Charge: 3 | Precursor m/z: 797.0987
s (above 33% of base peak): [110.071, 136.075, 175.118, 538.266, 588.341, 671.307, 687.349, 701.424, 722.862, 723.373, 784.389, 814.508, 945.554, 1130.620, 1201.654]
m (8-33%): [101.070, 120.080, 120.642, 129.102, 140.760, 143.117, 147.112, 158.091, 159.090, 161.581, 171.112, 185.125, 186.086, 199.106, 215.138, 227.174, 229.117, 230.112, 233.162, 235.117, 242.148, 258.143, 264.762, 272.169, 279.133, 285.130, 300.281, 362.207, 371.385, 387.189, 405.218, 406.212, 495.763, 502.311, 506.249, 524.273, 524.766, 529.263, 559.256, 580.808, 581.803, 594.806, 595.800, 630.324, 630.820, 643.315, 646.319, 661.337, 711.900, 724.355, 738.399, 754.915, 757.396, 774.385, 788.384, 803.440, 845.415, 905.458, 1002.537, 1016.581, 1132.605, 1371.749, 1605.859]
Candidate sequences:
1. LGSEFHIPHGLANAMLISNVIR (confidence 0.99)
Modified residues: none
Error: +0.3 ppm
Matched intensity: 65%
Bond coverage: 15 of 21
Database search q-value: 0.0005
Neutral mass: 2388.274 Da
Fragment assignments: {"110.071": "H immonium", "120.080": "F immonium", "143.117": "a2", "158.091": "y1-NH3", "171.112": "b2", "175.118": "y1", "186.086": "internal AN", "227.174": "internal LI", "235.117": "internal PH", "242.148": "internal GLA", "258.143": "b3", "285.130": "internal FH", "387.189": "b4", "405.218": "internal IPHG", "529.263": "b10-H2O 2+", "538.266": "b10 2+", "588.341": "y5", "594.806": "b11 2+", "630.324": "b12 2+", "630.820": "b12 2+ M+1", "643.315": "a6", "671.307": "b6", "687.349": "b13 2+", "701.424": "y6", "722.862": "b14 2+", "754.915": "y14 2+", "784.389": "b7", "788.384": "b15 2+", "803.440": "y15 2+", "814.508": "y7", "945.554": "y8", "1016.581": "y9", "1130.620": "y10", "1201.654": "y11", "1605.859": "y15"}

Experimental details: Proteins were proteolysed with trypsin. Acquisition was done on Q Exactive HF-X.